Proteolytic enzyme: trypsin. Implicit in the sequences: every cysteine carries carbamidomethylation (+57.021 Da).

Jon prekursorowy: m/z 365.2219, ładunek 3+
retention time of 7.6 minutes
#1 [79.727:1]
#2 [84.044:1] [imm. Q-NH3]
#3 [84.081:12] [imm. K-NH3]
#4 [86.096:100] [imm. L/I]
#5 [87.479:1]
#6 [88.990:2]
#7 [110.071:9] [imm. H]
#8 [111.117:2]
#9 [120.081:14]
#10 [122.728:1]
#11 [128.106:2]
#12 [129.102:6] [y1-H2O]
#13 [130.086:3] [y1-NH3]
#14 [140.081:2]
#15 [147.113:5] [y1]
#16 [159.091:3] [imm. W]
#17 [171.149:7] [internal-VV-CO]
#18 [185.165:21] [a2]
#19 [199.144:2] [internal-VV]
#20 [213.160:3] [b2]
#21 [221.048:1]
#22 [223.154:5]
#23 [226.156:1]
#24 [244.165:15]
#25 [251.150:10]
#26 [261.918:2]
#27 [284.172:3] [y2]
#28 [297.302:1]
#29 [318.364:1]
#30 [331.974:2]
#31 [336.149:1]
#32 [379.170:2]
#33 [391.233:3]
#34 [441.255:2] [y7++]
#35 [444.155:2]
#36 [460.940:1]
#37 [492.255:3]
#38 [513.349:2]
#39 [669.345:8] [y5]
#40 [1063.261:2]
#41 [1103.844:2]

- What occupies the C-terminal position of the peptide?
  Lysine, written K.

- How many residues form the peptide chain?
  9 residues.

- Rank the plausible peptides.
  1) IVVIWQAHK 95%

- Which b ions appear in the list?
  b2.

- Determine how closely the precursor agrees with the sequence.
  Calculated m/z: 365.2221; error: -0.5 ppm.

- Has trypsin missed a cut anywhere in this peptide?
  No missed sites.